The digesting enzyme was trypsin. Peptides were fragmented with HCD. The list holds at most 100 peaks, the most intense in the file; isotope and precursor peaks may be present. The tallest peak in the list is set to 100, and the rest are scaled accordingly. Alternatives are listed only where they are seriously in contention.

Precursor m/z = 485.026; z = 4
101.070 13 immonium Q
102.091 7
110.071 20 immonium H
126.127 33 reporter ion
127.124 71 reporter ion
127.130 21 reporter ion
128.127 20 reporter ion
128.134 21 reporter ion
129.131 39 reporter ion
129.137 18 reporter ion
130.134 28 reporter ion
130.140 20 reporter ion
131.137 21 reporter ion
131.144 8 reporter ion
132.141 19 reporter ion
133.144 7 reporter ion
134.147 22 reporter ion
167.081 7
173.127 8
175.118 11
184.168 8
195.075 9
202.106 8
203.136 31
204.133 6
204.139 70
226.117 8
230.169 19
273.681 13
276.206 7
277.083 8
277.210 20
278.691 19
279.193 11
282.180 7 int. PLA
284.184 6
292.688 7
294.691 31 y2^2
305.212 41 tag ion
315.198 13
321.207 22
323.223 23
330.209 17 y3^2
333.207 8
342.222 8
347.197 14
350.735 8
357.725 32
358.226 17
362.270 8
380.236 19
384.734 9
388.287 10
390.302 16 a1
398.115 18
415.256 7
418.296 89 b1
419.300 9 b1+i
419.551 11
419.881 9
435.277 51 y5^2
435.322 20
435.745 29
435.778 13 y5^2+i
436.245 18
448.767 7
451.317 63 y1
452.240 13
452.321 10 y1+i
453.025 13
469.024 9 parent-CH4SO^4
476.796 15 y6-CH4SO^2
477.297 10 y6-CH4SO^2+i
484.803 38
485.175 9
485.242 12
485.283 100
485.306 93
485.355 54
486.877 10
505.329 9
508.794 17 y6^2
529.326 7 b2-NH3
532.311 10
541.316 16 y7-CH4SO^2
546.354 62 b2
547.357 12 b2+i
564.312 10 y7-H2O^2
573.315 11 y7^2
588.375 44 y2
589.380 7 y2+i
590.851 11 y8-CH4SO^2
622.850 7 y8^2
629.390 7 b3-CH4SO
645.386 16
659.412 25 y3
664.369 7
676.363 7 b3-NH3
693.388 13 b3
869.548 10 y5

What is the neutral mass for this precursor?
1936.075 Da, where the mass equals 4 times (m/z − 1.00728).

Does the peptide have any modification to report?
Yes. Modification entry: a TMTpro tag on the N-terminus, oxidation on M3, oxidation on M6 and a TMTpro tag on K11.

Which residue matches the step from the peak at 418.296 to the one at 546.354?
The spacing of 128.058 matches glutamine (Q), whose residue mass is 128.059.

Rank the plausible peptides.
1. (+304.21)-LQM(+15.99)VEM(+15.99)PLAHK(+304.21) - 99%

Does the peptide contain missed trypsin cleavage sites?
There are none.

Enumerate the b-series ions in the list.
b1, b2 and b3.

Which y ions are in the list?
y1, y2, y3, y5, y6, y7 and y8.